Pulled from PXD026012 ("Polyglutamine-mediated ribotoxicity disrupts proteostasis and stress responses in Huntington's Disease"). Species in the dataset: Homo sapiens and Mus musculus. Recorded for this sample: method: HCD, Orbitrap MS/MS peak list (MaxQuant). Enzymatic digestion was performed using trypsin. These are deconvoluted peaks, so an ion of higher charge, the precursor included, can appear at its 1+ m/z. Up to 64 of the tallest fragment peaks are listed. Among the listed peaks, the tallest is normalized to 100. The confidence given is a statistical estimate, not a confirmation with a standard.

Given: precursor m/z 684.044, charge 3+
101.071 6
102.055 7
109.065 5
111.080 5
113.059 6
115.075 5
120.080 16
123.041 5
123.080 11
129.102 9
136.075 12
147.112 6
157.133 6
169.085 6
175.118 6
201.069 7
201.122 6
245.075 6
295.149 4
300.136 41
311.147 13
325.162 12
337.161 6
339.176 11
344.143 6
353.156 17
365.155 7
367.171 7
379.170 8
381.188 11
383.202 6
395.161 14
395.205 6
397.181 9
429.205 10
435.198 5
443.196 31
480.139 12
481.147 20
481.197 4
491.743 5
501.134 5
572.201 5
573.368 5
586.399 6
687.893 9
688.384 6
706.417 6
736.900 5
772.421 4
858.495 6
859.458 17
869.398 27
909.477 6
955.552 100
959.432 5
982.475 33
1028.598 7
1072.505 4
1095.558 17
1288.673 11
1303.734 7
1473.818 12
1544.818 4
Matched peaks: [(175.118, "y1 +R"), (573.368, "y5"), (858.495, "y8 +GDL"), (955.552, "y9 +P"), (383.202, "b3 +ERP"), (869.398, "b7"), (435.198, "b7++"), (982.475, "b8 +L"), (491.743, "b8++"), (1095.558, "b9 +L"), (102.055, "a1")]
Shortlist:
1) ERPEDLELLPGDLLVVSR	highly likely, 90%
Formula: C90H152N24O30; Monoisotopic mass: 2049.1106 Da; Bonds covered: 7 of 17; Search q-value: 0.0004; From protein: Phosphatidylinositol 3-kinase regulatory subunit beta (Pik3r2, O08908); Location: 18-35; Stretches of unproven order: E1-P3, E4-E7, G11-L13, L14-S17